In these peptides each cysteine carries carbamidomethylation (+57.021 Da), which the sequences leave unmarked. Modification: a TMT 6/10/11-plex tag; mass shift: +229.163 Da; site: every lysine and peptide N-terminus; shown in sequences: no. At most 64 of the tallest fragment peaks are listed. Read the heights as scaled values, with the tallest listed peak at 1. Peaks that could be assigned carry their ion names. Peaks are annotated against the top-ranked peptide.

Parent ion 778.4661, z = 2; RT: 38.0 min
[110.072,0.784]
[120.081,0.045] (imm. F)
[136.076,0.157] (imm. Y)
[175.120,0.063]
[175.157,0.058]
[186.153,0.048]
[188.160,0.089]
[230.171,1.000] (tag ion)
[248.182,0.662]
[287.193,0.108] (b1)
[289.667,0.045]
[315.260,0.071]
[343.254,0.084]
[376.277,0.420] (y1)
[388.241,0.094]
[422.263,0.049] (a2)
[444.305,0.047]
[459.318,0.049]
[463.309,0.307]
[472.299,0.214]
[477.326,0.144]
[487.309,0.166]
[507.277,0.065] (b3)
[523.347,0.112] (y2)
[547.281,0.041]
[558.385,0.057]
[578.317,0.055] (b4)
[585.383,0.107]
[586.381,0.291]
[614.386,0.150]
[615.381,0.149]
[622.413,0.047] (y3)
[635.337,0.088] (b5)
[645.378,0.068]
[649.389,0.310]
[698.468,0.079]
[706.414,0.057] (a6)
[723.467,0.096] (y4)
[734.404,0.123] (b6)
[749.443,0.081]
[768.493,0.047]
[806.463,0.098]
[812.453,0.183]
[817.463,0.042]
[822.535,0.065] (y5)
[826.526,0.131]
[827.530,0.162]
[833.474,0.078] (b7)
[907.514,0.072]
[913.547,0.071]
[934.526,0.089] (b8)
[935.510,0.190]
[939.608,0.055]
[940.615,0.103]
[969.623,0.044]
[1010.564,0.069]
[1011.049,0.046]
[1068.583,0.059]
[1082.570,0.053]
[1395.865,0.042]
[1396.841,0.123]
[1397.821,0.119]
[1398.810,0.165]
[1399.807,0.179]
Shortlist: {"GYGAGVVTVFK": 0.99}
Formula: C68[13C]8H120N14[15N]2O18; Precursor error: +0.1 ppm; Intensity explained: 30%; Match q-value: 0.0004; Source protein: ADP-ribosylhydrolase ARH3 (ADPRS, Q9NX46)
Looks chimeric with: LEILQIHTK [z=2] - 472.299 b2 | 477.326 y2 | 585.383 b3 | 614.386 y3 | 698.468 b4 | 826.526 b5 | 939.608 b6

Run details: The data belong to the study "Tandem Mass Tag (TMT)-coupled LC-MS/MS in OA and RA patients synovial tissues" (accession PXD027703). Species: Homo sapiens. Conditions of this sample: run type: fraction series; material: synovial tissue; mixed groups: rheumatoid arthritis pools and osteoarthritis pools; extract: high pH reversed-phase peptide fraction. The proteins were cleaved with trypsin. The instrument was Q Exactive, and the fragmentation method was HCD.